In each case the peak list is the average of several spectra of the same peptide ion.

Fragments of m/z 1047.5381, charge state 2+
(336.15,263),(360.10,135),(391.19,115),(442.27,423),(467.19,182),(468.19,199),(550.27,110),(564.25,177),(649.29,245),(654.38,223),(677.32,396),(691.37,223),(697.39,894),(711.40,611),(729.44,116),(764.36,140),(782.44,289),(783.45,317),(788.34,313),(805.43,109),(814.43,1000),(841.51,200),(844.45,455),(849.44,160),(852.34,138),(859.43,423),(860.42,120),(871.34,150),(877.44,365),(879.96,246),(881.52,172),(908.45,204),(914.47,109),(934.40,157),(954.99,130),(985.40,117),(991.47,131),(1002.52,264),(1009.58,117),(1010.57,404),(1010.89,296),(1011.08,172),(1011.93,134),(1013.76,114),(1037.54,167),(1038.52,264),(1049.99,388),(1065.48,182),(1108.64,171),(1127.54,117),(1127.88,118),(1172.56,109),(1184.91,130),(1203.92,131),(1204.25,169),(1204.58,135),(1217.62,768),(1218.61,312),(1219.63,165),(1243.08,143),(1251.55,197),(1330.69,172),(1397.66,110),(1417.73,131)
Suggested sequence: TSFMPISINTGTFPGTPAVR (99%)
Matched intensity: 50%
Residues whose order the peaks leave open: T1-F3, G11-T12, P14-T16, P17-R20
Fragment annotation: 336.15 [b3], 442.27 [y4], 467.19 [b4], 564.25 [b5], 677.32 [b6], 697.39 [y7], 764.36 [b7], 805.43 [y16-18(2+)], 814.43 [y16(2+)], 844.45 [y8], 849.44 [a8], 859.43 [b8-18], 860.42 [b8-18+i], 877.44 [b8], 879.96 [y17(2+)], 991.47 [b9], 1002.52 [y10], 1038.52 [precursor-18(2+)], 1217.62 [y12], 1218.61 [y12+i], 1219.63 [y12+2i], 1330.69 [y13], 1397.66 [b13], 1417.73 [y14]

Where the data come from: The origin of the sample is Zea mays. Peptides were fragmented with CID.